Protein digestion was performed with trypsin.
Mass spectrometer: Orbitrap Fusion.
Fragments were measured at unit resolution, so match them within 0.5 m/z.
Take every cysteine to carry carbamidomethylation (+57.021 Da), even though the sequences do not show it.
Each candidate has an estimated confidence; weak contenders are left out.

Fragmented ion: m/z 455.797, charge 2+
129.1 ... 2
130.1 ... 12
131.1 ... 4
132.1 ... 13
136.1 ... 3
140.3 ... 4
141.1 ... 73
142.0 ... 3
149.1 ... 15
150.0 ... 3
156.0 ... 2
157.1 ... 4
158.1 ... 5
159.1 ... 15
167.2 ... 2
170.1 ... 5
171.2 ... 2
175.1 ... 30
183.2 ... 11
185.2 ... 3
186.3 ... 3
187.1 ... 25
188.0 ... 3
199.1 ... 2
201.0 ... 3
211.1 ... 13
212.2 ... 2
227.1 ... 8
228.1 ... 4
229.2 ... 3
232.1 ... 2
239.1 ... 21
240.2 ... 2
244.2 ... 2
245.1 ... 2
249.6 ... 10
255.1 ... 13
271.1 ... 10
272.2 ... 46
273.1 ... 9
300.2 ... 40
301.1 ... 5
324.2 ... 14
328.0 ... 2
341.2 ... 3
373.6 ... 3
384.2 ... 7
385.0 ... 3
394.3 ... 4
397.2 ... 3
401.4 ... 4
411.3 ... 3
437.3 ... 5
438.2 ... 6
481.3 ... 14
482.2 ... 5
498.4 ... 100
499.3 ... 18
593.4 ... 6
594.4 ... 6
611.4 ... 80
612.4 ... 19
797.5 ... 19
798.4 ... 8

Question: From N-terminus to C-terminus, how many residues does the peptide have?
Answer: 7 residues in total.

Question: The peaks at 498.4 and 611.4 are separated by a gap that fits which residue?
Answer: Observed difference: 113.0. Matching residue: leucine or isoleucine (L/I). Residue mass: 113.1.

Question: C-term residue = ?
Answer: Arginine [R].

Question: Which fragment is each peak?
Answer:
| m/z | ion |
|---|---|
| 175.1 | y1 +R |
| 401.4 | y3 +LL |
| 498.4 | y4 +P |
| 249.6 | y4^2+ |
| 611.4 | y5 +L |
| 797.5 | y6 +W |
| 300.2 | b2 +LW |
| 157.1 | y1-H2O |
| 158.1 | y1-NH3 |
| 271.1 | y2-NH3 |
| 481.3 | y4-NH3 |
| 593.4 | y5-H2O |
| 594.4 | y5-NH3 |
| 272.2 | a2 |
| 159.1 | Imm-W |
| 482.2 | y4-NH3 M+1 |
| 499.3 | y4 M+1 |
| 612.4 | y5 M+1 |
| 798.4 | y6 M+1 |

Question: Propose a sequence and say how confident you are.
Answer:
- LWLPLLR (confidence 99%)

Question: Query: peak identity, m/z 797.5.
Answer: The m/z 797.5 peak is y6, meaning the last 6 residues (WLPLLR), charge 1+.